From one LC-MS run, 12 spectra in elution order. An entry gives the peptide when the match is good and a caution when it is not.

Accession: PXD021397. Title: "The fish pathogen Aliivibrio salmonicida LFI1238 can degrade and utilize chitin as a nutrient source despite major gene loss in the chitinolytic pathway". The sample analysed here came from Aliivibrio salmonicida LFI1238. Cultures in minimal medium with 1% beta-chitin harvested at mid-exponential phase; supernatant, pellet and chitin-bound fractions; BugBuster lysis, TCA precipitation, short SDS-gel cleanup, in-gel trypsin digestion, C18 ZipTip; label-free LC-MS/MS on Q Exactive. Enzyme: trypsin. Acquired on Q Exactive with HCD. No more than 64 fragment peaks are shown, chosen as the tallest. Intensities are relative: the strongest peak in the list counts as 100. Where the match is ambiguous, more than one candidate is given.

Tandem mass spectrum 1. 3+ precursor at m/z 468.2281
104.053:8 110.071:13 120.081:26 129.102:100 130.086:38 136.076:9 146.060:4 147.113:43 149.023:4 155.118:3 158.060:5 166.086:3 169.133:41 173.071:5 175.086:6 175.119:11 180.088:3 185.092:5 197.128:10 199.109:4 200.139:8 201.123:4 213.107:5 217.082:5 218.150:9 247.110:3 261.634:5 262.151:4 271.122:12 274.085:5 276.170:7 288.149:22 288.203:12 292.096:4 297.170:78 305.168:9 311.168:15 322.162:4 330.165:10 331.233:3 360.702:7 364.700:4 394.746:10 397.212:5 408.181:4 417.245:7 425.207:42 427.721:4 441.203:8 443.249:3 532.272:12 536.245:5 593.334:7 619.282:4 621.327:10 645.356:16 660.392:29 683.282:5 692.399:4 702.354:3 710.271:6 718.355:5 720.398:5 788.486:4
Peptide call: MRHPVVM[Oxidation]GNW[Dioxidation]K
Est. probability: 0.85
Peak annotations:
mz,ion
104.053,immonium M
110.071,immonium H
129.102,y1-H2O
130.086,y1-NH3
147.113,y1
213.107,b3++
261.634,b4++
271.122,b2-NH3
288.149,b2
311.168,b5++
360.702,b6++
397.212,a3
408.181,b3-NH3
425.207,b3
536.245,y4
593.334,a5
619.282,y5-CH4SO
621.327,b5
683.282,y5
692.399,a6
718.355,y6-CH4SO
720.398,b6

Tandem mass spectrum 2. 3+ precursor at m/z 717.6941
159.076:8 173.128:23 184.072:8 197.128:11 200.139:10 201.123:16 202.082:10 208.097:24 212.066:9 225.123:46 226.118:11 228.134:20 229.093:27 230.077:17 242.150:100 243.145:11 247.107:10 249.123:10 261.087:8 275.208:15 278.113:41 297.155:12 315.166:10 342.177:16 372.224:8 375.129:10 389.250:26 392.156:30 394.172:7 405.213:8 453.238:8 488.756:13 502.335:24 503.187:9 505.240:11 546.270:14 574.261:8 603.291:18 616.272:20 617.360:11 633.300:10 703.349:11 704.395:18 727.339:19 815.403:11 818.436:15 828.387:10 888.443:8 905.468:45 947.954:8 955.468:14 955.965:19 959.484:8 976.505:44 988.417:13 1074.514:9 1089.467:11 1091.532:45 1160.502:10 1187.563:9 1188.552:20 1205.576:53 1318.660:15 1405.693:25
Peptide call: LQYNNLSINN[Deamidated]ASNSDINKK
Est. probability: 0.99
Peak annotations:
mz,ion
159.076,internal AS
173.128,internal LS-CO
184.072,internal SN-H2O
200.139,internal NL-CO
201.123,internal LS
202.082,internal SN
225.123,b2-NH3
228.134,internal NL
229.093,internal NN
230.077,internal NN[Deamidated]
242.150,b2
243.145,internal NK
275.208,y2
278.113,internal YN
297.155,internal NLS-H2O
315.166,internal NLS
342.177,internal NNL
372.224,y3-NH3
389.250,y3
392.156,internal YNN
405.213,b3
453.238,y8++
488.756,y9++
502.335,y4
505.240,internal YNNL
546.270,y10++
603.291,y11++
616.272,b5-NH3
617.360,y5
633.300,b5
703.349,y13++
704.395,y6
815.403,b7-H2O
818.436,y7
888.443,y8-NH3
905.468,y8
955.468,y17++
955.965,y17++ isotope
959.484,y9-NH3
976.505,y9
1074.514,y10-NH3
1091.532,y10
1187.563,y11-H2O
1188.552,y11-NH3
1205.576,y11
1318.660,y12
1405.693,y13

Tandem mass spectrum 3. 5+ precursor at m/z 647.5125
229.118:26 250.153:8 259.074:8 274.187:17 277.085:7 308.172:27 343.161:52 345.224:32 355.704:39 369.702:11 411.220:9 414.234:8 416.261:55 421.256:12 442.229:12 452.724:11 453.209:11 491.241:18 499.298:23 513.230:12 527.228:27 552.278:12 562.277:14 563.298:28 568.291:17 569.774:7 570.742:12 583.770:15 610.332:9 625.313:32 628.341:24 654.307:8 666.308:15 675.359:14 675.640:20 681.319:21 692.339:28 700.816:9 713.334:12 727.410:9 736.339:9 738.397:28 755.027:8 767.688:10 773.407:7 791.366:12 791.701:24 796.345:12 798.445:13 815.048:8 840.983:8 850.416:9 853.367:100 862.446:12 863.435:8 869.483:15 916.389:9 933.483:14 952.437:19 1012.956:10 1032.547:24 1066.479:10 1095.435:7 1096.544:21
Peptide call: AVHIMGLM[Dioxidation]SPGGVHSHEDHIYAAVEM[Oxidation]AAVR
Est. probability: 0.20
Other possibilities: AVHIM[Dioxidation]GLMSPGGVHSHEDHIYAAVEM[Oxidation]AAVR - 0.15
The doubt is over which residue is modified.
Peak annotations (top candidate):
mz,ion
274.187,y2
308.172,b3
345.224,y3
416.261,y4
421.256,b4
499.298,y5-CH4SO
563.298,y5
628.341,y6-CH4SO
675.640,b19+++
692.339,y6
713.334,b20+++
727.410,y7-CH4SO
767.688,b21+++
791.366,b22+++
791.701,b22+++ isotope
798.445,y8-CH4SO
815.048,b23+++
862.446,y8
869.483,y9-CH4SO
933.483,y9
1012.956,b19++
1032.547,y10-CH4SO
1096.544,y10

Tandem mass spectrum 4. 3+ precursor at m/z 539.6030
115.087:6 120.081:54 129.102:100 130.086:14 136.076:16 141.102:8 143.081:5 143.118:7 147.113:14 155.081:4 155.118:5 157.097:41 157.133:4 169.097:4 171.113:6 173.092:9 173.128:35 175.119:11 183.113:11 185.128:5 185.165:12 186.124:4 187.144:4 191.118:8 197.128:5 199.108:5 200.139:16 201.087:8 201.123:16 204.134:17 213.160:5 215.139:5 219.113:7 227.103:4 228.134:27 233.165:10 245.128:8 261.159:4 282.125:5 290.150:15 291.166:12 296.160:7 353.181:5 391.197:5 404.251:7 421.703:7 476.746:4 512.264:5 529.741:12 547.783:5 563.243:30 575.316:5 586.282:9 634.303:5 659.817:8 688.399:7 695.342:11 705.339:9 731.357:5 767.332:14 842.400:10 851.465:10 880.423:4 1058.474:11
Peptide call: unidentified

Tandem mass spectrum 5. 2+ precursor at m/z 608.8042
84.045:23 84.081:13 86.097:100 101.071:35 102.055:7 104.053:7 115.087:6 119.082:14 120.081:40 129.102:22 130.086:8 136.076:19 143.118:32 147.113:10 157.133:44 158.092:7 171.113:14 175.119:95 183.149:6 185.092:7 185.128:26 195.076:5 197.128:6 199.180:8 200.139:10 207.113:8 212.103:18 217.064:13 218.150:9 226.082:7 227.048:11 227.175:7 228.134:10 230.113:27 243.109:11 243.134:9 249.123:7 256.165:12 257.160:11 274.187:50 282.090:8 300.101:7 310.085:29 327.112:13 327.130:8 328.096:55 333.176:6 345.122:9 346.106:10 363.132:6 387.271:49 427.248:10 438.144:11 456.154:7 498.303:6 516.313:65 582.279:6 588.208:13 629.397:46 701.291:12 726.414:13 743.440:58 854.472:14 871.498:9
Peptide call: C[Pyro-carbamidomethyl]TTQNLEIVR
Est. probability: 0.75
Peak annotations:
mz,ion
84.045,immonium E-H2O
86.097,immonium L/I
101.071,immonium Q
102.055,immonium E
158.092,y1-NH3
175.119,y1
200.139,internal NL-CO
212.103,internal TQ-H2O
217.064,a2
227.048,b2-H2O
228.134,internal NL
230.113,internal TQ
243.109,internal QN
243.134,internal LE
257.160,y2-NH3
274.187,y2
328.096,b3-H2O
346.106,b3
387.271,y3
427.248,y7-H2O++
456.154,b4-H2O
498.303,y4-H2O
516.313,y4
588.208,b5
629.397,y5
701.291,b6
726.414,y6-NH3
743.440,y6
854.472,y7-NH3
871.498,y7

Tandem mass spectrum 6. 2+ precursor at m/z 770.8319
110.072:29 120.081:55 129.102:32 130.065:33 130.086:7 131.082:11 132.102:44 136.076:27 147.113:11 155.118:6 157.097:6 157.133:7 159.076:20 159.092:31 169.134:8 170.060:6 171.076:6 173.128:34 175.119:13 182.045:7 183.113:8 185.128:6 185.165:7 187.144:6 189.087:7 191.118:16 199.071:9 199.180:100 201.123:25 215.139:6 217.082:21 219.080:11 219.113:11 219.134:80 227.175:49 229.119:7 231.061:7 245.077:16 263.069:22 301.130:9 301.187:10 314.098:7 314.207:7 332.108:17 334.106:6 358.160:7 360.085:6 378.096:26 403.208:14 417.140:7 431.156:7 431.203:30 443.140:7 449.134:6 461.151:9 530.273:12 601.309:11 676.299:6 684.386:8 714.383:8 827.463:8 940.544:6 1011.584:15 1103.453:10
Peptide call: LLSEDEWDDM[Oxidation]ASL via the M+1 peak
Est. probability: 0.70
Peak annotations:
mz,ion
132.102,y1
159.092,immonium W
199.180,a2
201.123,y2-H2O
219.134,y2
227.175,b2
314.098,internal SED-H2O
314.207,b3
332.108,internal SED
334.106,internal DM[Oxidation]A
378.096,internal DDM[Oxidation]
417.140,internal WDD
431.156,internal DEW
449.134,internal DDM[Oxidation]A
461.151,internal SEDE
1103.453,b9

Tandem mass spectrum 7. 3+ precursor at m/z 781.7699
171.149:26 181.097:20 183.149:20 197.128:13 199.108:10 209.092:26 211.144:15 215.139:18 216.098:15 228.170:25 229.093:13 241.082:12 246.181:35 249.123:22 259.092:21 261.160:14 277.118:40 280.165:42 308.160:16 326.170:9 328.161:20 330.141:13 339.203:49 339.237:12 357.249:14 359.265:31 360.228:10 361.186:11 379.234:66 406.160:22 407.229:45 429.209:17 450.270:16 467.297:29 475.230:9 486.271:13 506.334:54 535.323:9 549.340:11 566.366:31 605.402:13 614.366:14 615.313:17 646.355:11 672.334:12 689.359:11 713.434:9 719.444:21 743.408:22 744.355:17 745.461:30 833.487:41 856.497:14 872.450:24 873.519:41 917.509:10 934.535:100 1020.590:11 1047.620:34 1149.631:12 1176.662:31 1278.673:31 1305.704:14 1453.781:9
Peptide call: EPVVKPLQFEEITNNVFLVK
Est. probability: 0.99
Peak annotations:
mz,ion
183.149,internal PL-CO
197.128,internal PV
199.108,a2
209.092,b2-H2O
211.144,internal PL
215.139,internal IT
216.098,internal TN
228.170,y2-H2O
229.093,internal NN
241.082,internal EE-H2O
246.181,y2
249.123,internal FE-CO
259.092,internal EE
261.160,internal FL
277.118,internal FE
308.160,b3-H2O
326.170,b3
328.161,internal NNV
330.141,internal TNN
339.203,internal PLQ
339.237,internal KPL
359.265,y3
360.228,y6++
361.186,internal NVF
406.160,internal FEE
407.229,b4-H2O
429.209,internal TNNV
467.297,internal KPLQ
475.230,internal NNVF
486.271,internal PLQF
506.334,y4
535.323,b5-H2O
605.402,y5
615.313,internal PLQFE
719.444,y6
744.355,internal PLQFEE
745.461,b7-H2O
833.487,y7
873.519,b8-H2O
917.509,y8-NH3
934.535,y8
1020.590,b9-H2O
1047.620,y9
1149.631,b10-H2O
1176.662,y10
1278.673,b11-H2O
1305.704,y11

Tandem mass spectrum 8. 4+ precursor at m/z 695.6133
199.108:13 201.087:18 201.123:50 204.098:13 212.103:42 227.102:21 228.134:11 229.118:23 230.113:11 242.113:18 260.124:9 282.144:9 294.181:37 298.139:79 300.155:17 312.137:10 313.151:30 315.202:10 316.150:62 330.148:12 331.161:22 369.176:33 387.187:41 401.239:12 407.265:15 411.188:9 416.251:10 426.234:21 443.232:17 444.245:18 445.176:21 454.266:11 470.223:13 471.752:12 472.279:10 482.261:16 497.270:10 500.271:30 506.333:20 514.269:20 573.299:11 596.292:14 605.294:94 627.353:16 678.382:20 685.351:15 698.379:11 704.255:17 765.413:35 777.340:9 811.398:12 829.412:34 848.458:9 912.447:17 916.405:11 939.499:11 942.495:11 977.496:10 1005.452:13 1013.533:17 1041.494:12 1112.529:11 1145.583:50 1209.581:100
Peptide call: LSDLAPTMLALTGTAIPAEM[Oxidation]SGDVLFK via the M+1 peak
Est. probability: 0.95
Peak annotations:
mz,ion
199.108,internal PT
201.087,internal AE
201.123,b2
212.103,internal GTA-H2O
229.118,internal DL
230.113,internal GTA
242.113,internal TGT-H2O
260.124,internal TGT
294.181,y2
298.139,b3-H2O
300.155,internal DLA
312.137,internal PTM-H2O
316.150,b3
330.148,internal PTM
331.161,internal TGTA
387.187,internal SDLA
407.265,y3
443.232,internal PTML
445.176,internal PAEM[Oxidation]
472.279,a5
482.261,b5-H2O
500.271,b5
506.333,y4
514.269,internal PTMLA
573.299,y11-CH4SO++
596.292,y11-H2O++
605.294,y11++
627.353,internal PTMLAL
678.382,y6
765.413,y7
811.398,b8-H2O
829.412,b8
912.447,y8
942.495,b9
977.496,y9-CH4SO
1013.533,b10
1041.494,y9
1112.529,y10
1145.583,y11-CH4SO
1209.581,y11

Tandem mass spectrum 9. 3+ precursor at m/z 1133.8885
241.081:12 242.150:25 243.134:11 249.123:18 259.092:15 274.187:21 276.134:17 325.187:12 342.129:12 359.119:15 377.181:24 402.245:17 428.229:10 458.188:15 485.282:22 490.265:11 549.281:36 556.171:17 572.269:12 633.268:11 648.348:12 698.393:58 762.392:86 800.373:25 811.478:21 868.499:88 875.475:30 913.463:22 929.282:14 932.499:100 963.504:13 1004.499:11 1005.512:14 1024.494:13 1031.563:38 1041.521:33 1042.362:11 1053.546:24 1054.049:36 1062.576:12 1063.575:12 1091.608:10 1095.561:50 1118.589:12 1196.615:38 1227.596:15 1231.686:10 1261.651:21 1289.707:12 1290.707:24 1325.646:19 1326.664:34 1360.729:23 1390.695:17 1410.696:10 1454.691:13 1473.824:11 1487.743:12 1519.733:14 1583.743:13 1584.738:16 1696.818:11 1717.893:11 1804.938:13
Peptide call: DKVNDEVLQWVTFQLEEETYGINVM[Oxidation]QVR via the M+1 peak
Est. probability: 0.85
Other possibilities: DKVNDEVLQWVTFQ[Deamidated]LEEETYGINVM[Oxidation]QVR - 0.10
A deamidated peptide is hard to tell from a heavier isotope of the unmodified one.
Peak annotations (top candidate):
mz,ion
241.081,internal EE-H2O
242.150,internal LQ
243.134,internal LE
249.123,internal TF
259.092,internal EE
274.187,y2
276.134,internal FQ
325.187,b3-H2O
359.119,internal NDE
377.181,internal TFQ
402.245,y3
428.229,internal LQW
458.188,internal VNDE
485.282,y4-CH4SO
490.265,internal TFQL
549.281,y4
572.269,b5
648.348,y5
698.393,y6-CH4SO
762.392,y6
800.373,b7
811.478,y7-CH4SO
868.499,y8-CH4SO
875.475,y7
913.463,b8
932.499,y8
1024.494,b9-NH3
1031.563,y9-CH4SO
1041.521,b9
1095.561,y9
1196.615,y10
1227.596,b10
1261.651,y11-CH4SO
1325.646,y11
1326.664,b11
1390.695,y12-CH4SO
1410.696,b12-NH3
1454.691,y12
1519.733,y25-H2O++
1583.743,y13
1584.738,y13 isotope
1696.818,y14

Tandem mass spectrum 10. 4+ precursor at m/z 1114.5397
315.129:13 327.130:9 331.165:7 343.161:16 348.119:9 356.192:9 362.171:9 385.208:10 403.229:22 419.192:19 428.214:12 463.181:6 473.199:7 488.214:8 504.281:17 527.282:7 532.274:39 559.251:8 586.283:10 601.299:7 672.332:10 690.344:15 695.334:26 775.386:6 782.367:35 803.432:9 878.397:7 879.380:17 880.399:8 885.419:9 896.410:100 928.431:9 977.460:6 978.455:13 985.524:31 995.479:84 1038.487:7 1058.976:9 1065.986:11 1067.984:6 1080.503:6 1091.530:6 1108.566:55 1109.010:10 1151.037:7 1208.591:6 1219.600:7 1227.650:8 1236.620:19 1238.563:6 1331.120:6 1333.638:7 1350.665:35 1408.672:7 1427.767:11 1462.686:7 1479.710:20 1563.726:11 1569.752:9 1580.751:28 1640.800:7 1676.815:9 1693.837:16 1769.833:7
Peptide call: FDVGLSAITDVHDAQAEYDSVLANEVLTENQLVNSYEDLR via the M+2 peak
Est. probability: 0.95
Peak annotations:
mz,ion
315.129,internal DAQ
343.161,internal NEV
356.192,internal NQL
362.171,b3
385.208,internal DVGL
403.229,y3
419.192,b4
428.214,internal LANE
473.199,internal TENQ
504.281,a5
532.274,b5
601.299,b6-H2O
672.332,b7-H2O
690.344,b7
695.334,y5
782.367,y6
803.432,b8
878.397,y7-H2O
879.380,y7-NH3
885.419,b17++
896.410,y7
977.460,y8-H2O
978.455,y8-NH3
995.479,y8
1058.976,b20-H2O++
1067.984,b20++
1091.530,y9-NH3
1108.566,y9
1109.010,b21-NH3++
1219.600,y10-NH3
1236.620,y10
1331.120,b25++
1333.638,y11-NH3
1350.665,y11
1462.686,y12-NH3
1479.710,y12
1563.726,y13-NH3
1569.752,b15
1580.751,y13
1640.800,b16
1676.815,y14-NH3
1693.837,y14
1769.833,b17

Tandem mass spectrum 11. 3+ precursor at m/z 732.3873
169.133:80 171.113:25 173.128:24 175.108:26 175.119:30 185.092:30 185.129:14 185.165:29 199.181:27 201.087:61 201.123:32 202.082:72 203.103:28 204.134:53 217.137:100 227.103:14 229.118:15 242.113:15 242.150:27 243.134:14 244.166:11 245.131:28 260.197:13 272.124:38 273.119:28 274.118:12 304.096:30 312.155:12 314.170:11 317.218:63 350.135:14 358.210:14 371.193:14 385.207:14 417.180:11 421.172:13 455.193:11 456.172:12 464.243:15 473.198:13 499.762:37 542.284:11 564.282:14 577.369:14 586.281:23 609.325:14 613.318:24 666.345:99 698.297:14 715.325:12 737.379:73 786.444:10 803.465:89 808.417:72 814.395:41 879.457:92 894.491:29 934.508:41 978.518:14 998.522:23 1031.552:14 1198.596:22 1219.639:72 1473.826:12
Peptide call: TTGSFEVSIQLHSEVFATLK via the M+1 peak
Est. probability: 0.90
Peak annotations:
mz,ion
175.108,a2
185.092,b2-H2O
203.103,b2
242.113,b3-H2O
260.197,y2
786.444,y14++
894.491,y8
1031.552,y9

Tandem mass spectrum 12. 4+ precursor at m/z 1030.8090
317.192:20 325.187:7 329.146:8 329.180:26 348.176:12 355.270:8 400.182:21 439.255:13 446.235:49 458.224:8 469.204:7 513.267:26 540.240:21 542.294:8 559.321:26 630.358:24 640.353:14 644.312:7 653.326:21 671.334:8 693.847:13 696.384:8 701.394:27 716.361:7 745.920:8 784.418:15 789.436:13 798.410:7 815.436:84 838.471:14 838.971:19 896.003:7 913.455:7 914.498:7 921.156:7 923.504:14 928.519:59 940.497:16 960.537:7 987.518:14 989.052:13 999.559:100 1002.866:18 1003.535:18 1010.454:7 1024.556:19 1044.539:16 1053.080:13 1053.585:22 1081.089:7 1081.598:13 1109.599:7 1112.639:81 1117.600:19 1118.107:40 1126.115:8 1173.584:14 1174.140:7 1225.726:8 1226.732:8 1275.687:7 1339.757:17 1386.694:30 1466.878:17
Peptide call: SVPILDKTANSISHLVSTIQEISDQTNLLALNAAIEAAR via the M+3 peak
Est. probability: 0.75
Other possibilities: SVPILDKTANSISHLVSTIQEISDQ[Deamidated]TNLLALNAAIEAAR via the M+2 peak - 0.10; SVPILDKTANSISHLVSTIQEISDQTN[Deamidated]LLALNAAIEAAR via the M+2 peak - 0.05
A deamidated peptide is hard to tell from a heavier isotope of the unmodified one.
Peak annotations (top candidate):
mz,ion
317.192,y3
329.180,internal TNL
439.255,internal PILD
446.235,y4
458.224,internal QEIS
542.294,y5-NH3
559.321,y5
630.358,y6
701.394,y7
798.410,y8-NH3
815.436,y8
838.471,b16++
838.971,b16++ isotope
923.504,b18-H2O++
928.519,y9
989.052,b19++
999.559,y10
1053.080,b20++
1053.585,b20++ isotope
1112.639,y11
1117.600,b21++
1118.107,b21++ isotope
1174.140,b22++
1225.726,y12
1226.732,y12 isotope
1339.757,y13